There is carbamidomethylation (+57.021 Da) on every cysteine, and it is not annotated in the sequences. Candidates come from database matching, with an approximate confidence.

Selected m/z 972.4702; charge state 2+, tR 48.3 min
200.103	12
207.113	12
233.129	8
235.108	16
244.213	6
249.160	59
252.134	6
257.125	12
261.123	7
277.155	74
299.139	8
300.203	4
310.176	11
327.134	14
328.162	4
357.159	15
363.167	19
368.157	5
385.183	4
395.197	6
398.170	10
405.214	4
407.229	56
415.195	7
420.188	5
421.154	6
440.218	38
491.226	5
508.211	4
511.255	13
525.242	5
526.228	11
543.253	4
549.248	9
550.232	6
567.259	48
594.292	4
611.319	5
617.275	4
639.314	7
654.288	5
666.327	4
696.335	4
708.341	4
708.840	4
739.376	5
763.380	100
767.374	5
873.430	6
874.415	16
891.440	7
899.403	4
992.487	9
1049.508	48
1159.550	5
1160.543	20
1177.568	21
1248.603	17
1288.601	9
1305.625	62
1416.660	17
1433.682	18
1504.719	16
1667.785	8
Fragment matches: 310.18 is y2 +YK, 407.23 is y3 +P, 567.26 is y4 +C, 666.33 is y5 +V, 763.38 is y6 +P, 891.44 is y7 +Q, 992.49 is y8 +T, 1049.51 is y9 +G, 1177.57 is y10 +Q, 1248.60 is y11 +A, 1305.63 is y12 +G, 1433.68 is y13 +Q, 1504.72 is y14 +A, 1667.79 is y15 +Y, 277.16 is b2 +IY, 440.22 is b3 +Y, 511.26 is b4 +A, 639.31 is b5 +Q, 696.34 is b6 +G, 767.37 is b7 +A, 549.25 is y4-H2O, 550.23 is y4-NH3, 874.42 is y7-NH3, 1159.55 is y10-H2O, 1160.54 is y10-NH3, 1288.60 is y12-NH3, 1416.66 is y13-NH3, 708.34 is y13-H2O^2, 249.16 is a2, 611.32 is a5, 739.38 is a7, 200.10 is int AQ, 207.11 is int YA-CO, 233.13 is int PY-CO, 235.11 is int YA, 257.13 is int AQG, 261.12 is int PY, 299.14 is int YY-CO, 327.13 is int YY, 328.16 is int AQGA, 357.16 is int PVC, 363.17 is int YAQ, 385.18 is int QGAQ, 398.17 is int YYA, 415.20 is int QGTQ, 420.19 is int YAQG, 421.15 is int CPY, 526.23 is int YYAQ, 617.28 is int PVCPY, 708.84 is y13-H2O^2 13C
Possible peptides:
1. IYYAQGAQGTQPVCPYK (99%)
PTMs: only the fixed ones; Bond coverage: 14 of 16; Observed mass: 1942.926 Da

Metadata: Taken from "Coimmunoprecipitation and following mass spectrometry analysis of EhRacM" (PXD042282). The sample was obtained from Entamoeba histolytica HM-1:IMSS. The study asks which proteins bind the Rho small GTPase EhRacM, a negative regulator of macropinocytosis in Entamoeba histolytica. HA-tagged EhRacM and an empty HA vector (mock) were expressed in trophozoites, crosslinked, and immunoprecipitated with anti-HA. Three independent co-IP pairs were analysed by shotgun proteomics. Recorded for this sample: strain: HM-1:IMSS; material: trophozoites; genotype: empty vector (pEhEx-HA mock); treatment: DSP crosslinking; medium: BIS medium; extract: anti-HA co-immunoprecipitation eluate. Peptides were generated by digestion with trypsin. Acquired on Orbitrap Fusion Lumos.